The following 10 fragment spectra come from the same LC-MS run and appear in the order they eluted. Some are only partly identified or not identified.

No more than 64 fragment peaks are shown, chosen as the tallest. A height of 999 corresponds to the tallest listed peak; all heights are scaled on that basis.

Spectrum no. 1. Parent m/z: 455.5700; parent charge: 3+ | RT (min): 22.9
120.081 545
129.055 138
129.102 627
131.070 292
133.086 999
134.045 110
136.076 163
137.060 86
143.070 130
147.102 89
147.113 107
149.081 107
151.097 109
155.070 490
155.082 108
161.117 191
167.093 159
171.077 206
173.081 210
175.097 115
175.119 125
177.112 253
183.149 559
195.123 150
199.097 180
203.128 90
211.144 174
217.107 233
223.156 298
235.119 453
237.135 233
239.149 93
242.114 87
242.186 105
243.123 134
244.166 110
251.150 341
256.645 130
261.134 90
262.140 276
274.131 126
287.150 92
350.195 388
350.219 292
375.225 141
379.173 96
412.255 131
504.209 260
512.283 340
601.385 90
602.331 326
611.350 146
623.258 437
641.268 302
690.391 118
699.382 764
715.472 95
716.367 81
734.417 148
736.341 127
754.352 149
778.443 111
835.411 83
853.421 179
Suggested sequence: HPGSFDIVHIKD - 99%
PTMs: none
Theoretical neutral mass: 1363.6884 Da
Peak annotations: y1 (134.045); y2 (262.140); y3 (375.225); y4 (512.283); y4 2+ (256.645); y5 (611.350); b2 (235.119); b4 (379.173); b6 (641.268); b7 (754.352); b8 (853.421); b2-H2O (217.107); b3-H2O (274.131); b6-H2O (623.258); b7-H2O (736.341); b8-H2O (835.411); internal PGS (242.114); internal IVH (350.219); internal PGSFD (504.209); immonium F (120.081)

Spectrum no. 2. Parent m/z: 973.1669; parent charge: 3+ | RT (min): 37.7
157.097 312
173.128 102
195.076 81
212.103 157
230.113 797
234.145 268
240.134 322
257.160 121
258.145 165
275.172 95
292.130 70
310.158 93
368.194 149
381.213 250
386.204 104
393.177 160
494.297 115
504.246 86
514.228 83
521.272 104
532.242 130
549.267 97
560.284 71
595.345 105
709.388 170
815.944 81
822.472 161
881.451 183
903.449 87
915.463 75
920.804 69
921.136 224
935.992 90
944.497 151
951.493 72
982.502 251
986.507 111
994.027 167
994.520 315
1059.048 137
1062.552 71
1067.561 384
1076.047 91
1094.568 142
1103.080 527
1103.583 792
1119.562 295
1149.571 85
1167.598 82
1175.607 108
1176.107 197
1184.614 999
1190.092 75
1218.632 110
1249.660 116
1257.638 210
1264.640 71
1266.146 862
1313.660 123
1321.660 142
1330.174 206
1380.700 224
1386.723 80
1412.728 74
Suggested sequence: GVTQYYAFVQERQKVHC[Carbamidomethyl]LNTLFSK picked at isotope +1 - 99%
PTMs: carbamidomethylation on C17
Theoretical neutral mass: 2915.4752 Da
Peak annotations: y2 (234.145); y3 (381.213); y4 (494.297); y5 (595.345); y6 (709.388); y7 (822.472); y8 (982.502); y9 (1119.562); y9 2+ (560.284); y10 (1218.632); y13 2+ (815.944); y15 2+ (944.497); y16 2+ (994.027); y17 2+ (1067.561); y18 2+ (1103.080); y19 2+ (1184.614); y20 2+ (1266.146); y21 2+ (1330.174); y22 2+ (1380.700); y22 3+ (920.804); b2 (157.097); b3 (258.145); b4 (386.204); b5 (549.267); y17-NH3 2+ (1059.048); y18-NH3 2+ (1094.568); y19-H2O 2+ (1175.607); y19-NH3 2+ (1176.107); y20-NH3 2+ (1257.638); y21-NH3 2+ (1321.660); b3-H2O (240.134); b4-H2O (368.194); b5-NH3 (532.242); a5 (521.272); internal TQ-H2O (212.103); internal TQ (230.113); internal QK (257.160); internal QY (292.130); internal TQY (393.177); internal FVQE (504.246); y22 3+ M+1 (921.136); y16 2+ M+1 (994.520); y18 2+ M+1 (1103.583)

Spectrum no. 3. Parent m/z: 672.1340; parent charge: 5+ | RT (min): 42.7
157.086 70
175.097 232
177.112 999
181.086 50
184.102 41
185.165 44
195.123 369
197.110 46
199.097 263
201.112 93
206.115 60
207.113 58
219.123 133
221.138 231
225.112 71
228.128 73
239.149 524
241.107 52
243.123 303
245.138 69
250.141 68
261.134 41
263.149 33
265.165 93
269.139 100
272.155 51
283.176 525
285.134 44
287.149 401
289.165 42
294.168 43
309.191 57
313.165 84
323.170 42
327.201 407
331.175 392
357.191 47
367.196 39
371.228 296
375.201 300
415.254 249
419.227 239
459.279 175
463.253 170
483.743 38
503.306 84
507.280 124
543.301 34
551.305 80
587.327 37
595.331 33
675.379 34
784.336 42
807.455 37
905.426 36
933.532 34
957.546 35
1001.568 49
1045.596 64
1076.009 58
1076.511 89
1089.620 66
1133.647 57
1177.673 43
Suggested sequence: no confident match

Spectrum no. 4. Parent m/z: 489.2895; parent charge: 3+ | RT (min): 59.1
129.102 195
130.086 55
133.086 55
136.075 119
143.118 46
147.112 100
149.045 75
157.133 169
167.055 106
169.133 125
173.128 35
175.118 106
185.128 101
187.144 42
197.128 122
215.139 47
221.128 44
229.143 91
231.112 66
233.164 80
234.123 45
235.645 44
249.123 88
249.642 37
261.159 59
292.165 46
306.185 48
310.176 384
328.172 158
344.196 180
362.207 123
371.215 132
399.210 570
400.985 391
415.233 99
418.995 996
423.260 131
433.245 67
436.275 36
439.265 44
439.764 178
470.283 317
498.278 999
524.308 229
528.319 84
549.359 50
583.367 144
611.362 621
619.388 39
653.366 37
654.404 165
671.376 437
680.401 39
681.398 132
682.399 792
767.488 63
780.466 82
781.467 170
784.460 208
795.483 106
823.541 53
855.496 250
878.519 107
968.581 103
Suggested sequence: [Carbamidomethyl]-RNAVLAIFTIYK - 70% or anything else - 30%
Peak annotations: y1 (147.112); y2 (310.176); y3 (423.260); y4 (524.308); y5 (671.376); y6 (784.460); y7 (855.496); y8 (968.581); b2 (328.172); b3 (399.210); b4 (498.278); b4 2+ (249.642); b5 (611.362); b5 2+ (306.185); b6 (682.399); b7 (795.483); y1-H2O (129.102); y1-NH3 (130.086); y2-H2O (292.165); y5-H2O (653.366); a3 (371.215); a4 (470.283); a5 (583.367); a6 (654.404); a7 (767.488); internal LA-CO (157.133); internal LA (185.128); internal TI-CO (187.144); internal TI-H2O (197.128); internal TI (215.139); internal FT-CO (221.128); internal FT-H2O (231.112); internal IF-CO (233.164); internal FT (249.123); internal IF (261.159); internal IFT-H2O (344.196); internal IFT (362.207); internal AIFT (433.245); immonium Y (136.075)

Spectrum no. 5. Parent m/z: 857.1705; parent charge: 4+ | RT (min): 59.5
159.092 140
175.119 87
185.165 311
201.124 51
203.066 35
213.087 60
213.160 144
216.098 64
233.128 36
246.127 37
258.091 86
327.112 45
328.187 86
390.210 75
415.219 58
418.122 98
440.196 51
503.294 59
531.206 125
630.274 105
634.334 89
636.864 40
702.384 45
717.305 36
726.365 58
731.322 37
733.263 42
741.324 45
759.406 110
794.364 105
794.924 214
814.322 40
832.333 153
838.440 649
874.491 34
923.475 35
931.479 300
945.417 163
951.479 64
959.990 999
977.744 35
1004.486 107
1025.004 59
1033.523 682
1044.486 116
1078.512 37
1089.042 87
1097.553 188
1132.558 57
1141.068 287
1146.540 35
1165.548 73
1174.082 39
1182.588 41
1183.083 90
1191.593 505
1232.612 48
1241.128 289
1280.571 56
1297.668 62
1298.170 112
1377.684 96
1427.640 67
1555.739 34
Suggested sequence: LVDSPC[Carbamidomethyl]C[Carbamidomethyl]IVTSQFGWSANMERIMK[Carbamidomethyl]AQALR - 50% or LVDSPC[Carbamidomethyl]C[Carbamidomethyl]IVTSQFGWSANMERIM[Carbamidomethyl]KAQALR - 15% or anything else - 35%
The peaks do not settle the modification site.
Peak annotations under the best match: y1 (175.119); y7 (874.491); y10 2+ (636.864); y11 2+ (702.384); y12 2+ (759.406); y13 2+ (794.924); y14 2+ (838.440); y15 2+ (931.479); y16 2+ (959.990); y17 2+ (1033.523); y18 2+ (1097.553); y19 2+ (1141.068); y20 2+ (1191.593); y21 2+ (1241.128); y22 2+ (1297.668); y23 2+ (1377.684); y25 3+ (1004.486); b2 (213.160); b3 (328.187); b4 (415.219); b7 (832.333); b8 (945.417); b9 (1044.486); y16-NH3 2+ (951.479); y17-NH3 2+ (1025.004); y18-NH3 2+ (1089.042); y19-NH3 2+ (1132.558); y20-H2O 2+ (1182.588); y20-NH3 2+ (1183.083); y21-NH3 2+ (1232.612); b7-H2O (814.322); a2 (185.165); internal VT (201.124); internal DS (203.066); internal SQ (216.098); internal PC[Carbamidomethyl] (258.091); internal PC[Carbamidomethyl]C[Carbamidomethyl] (418.122); internal PC[Carbamidomethyl]C[Carbamidomethyl]I (531.206); internal PC[Carbamidomethyl]C[Carbamidomethyl]IV (630.274); internal PC[Carbamidomethyl]C[Carbamidomethyl]IVT (731.322); immonium W (159.092); y22 2+ M+1 (1298.170)

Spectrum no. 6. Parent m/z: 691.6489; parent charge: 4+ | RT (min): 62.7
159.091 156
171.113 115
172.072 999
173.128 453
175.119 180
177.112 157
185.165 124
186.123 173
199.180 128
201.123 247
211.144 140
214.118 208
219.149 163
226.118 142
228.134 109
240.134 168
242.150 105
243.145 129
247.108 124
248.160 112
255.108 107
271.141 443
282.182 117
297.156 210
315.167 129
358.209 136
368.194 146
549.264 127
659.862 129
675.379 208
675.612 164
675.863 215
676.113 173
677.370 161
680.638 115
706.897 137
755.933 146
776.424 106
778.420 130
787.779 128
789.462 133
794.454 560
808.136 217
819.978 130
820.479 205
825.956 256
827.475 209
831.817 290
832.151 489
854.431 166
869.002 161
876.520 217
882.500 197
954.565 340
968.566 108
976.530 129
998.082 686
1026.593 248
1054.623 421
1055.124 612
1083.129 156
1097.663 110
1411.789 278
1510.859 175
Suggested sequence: no reliable match

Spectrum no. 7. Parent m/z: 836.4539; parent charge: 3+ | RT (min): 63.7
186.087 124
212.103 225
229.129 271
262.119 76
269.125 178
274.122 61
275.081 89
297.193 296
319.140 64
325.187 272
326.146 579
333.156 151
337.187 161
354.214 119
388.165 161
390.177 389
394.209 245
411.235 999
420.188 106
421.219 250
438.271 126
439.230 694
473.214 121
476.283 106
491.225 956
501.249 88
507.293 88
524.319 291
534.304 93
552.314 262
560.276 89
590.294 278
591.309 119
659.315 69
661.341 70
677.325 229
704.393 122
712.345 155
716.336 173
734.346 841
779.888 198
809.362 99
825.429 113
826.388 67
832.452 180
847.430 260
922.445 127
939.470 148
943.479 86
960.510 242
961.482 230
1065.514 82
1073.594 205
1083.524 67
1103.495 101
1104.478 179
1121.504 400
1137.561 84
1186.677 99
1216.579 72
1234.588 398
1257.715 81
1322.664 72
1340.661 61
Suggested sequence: AQSGTGKTATFSIAILQQIDTSIR - 90%
PTMs: none
Theoretical neutral mass: 2506.3391 Da
Peak annotations: y4 (476.283); y5 (591.309); y6 (704.393); y7 (832.452); y8 (960.510); y9 (1073.594); y10 (1186.677); y11 (1257.715); b12 (1137.561); b14 2+ (661.341); y8-NH3 (943.479); b3-H2O (269.125); b4-H2O (326.146); b12-H2O 2+ (560.276)

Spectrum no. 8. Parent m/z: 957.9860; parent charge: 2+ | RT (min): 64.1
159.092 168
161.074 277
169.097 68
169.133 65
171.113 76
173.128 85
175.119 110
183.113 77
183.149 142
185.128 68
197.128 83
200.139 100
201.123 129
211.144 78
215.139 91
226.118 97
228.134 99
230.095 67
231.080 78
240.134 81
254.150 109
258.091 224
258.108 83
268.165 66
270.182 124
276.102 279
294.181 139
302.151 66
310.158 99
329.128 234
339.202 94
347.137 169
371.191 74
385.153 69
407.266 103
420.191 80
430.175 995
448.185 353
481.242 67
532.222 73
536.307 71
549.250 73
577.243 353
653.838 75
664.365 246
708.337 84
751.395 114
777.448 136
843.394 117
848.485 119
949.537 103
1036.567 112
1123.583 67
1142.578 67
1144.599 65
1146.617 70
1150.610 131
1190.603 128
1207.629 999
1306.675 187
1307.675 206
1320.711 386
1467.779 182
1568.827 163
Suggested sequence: [Carbamidomethyl]-MSATFIGNSTAIQELFK - 70% or anything else - 30%
Peak annotations: y2 (294.181); y3 (407.266); y4 (536.307); y5 (664.365); y6 (777.448); y7 (848.485); y8 (949.537); y9 (1036.567); y10 (1150.610); y11 (1207.629); y12 (1320.711); y13 (1467.779); y14 (1568.827); b2 (276.102); b3 (347.137); b4 (448.185); b6 (708.337); y11-NH3 (1190.603); b2-H2O (258.091); b3-H2O (329.128); b4-H2O (430.175); b5-H2O (577.243); a1 (161.074); a4 (420.191); internal IG (171.113); internal AI (185.128); internal QE (258.108); internal IQE (371.191)

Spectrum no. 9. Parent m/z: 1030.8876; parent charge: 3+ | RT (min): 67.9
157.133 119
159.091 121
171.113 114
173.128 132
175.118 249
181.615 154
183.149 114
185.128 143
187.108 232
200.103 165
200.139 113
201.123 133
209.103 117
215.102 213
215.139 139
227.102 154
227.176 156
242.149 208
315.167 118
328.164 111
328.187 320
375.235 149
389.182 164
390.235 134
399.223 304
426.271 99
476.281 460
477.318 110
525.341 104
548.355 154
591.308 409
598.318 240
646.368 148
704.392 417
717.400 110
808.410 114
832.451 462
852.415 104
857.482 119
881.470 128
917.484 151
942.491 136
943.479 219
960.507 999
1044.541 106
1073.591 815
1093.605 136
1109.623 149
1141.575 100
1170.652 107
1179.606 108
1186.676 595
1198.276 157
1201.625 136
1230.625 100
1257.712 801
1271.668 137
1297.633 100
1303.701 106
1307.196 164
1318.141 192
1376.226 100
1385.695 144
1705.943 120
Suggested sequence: DVIAQAQSGTGK[Carbamidomethyl]TATFSIAILQQIDTSIR - 65% or anything else - 35%
Peak annotations: y1 (175.118); y3 (375.235); y4 (476.281); y5 (591.308); y6 (704.392); y7 (832.451); y8 (960.507); y9 (1073.591); y10 (1186.676); y11 (1257.712); y15 (1705.943); b2 (215.102); b3 (328.187); b4 (399.223); b6 (598.318); b14 (1385.695); y8-H2O (942.491); y8-NH3 (943.479); b9-H2O (852.415); b13-NH3 (1297.633); b16-H2O 2+ (808.410); a2 (187.108); internal IA-CO (157.133); internal SI-CO (173.128); internal IA (185.128); internal AQ (200.103); internal SI (201.123); internal IL (227.176); internal LQ (242.149); internal AILQ (426.271)

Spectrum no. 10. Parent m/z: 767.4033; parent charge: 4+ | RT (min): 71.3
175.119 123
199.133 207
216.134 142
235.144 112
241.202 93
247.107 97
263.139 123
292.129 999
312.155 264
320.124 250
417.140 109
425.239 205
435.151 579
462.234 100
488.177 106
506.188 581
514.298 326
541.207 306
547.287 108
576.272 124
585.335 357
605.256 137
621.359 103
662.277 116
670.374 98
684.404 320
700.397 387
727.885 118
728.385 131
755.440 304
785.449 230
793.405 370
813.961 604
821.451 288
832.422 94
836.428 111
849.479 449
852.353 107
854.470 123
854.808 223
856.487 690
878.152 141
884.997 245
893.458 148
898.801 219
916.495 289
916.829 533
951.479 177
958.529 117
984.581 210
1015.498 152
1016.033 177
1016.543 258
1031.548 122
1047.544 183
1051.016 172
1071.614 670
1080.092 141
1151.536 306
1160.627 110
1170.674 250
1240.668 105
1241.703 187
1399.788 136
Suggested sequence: [Carbamidomethyl]-DFDAVGFVKDFAAGGISAAVSKTAVAPIER - 55% or D[Carbamidomethyl]FDAVGFVKDFAAGGISAAVSKTAVAPIER - 10% or anything else - 35%
The peaks do not settle the modification site.
Peak annotations under the best match: y1 (175.119); y4 (514.298); y5 (585.335); y6 (684.404); y7 (755.440); y8 (856.487); y9 (984.581); y10 (1071.614); y11 (1170.674); y12 2+ (621.359); y14 (1399.788); y14 2+ (700.397); y16 2+ (785.449); y17 2+ (813.961); y18 2+ (849.479); y19 2+ (884.997); y20 2+ (958.529); y22 2+ (1080.092); y25 3+ (821.451); y26 3+ (854.470); y27 3+ (878.152); y28 3+ (916.495); b2 (320.124); b3 (435.151); b4 (506.188); b5 (605.256); b6 (662.277); b10 (1151.536); b10 2+ (576.272); b3-H2O (417.140); b4-H2O (488.177); a2 (292.129); internal SK (216.134); internal KDFA (462.234); y26 3+ M+1 (854.808); y28 3+ M+1 (916.829)

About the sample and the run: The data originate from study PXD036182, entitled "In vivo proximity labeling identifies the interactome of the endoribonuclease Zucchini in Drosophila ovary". Sampled organism(s): Drosophila melanogaster. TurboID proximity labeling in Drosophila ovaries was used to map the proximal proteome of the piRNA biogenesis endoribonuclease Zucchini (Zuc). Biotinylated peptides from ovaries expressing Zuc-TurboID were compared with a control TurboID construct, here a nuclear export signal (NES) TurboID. Conditions of this sample: material: ovary; genotype: transgenic Zucchini-TurboID; treatment: bait: Zucchini-TurboID; extract: streptavidin-enriched biotinylated peptides. The protease here was trypsin. Acquisition: HCD on Orbitrap Eclipse.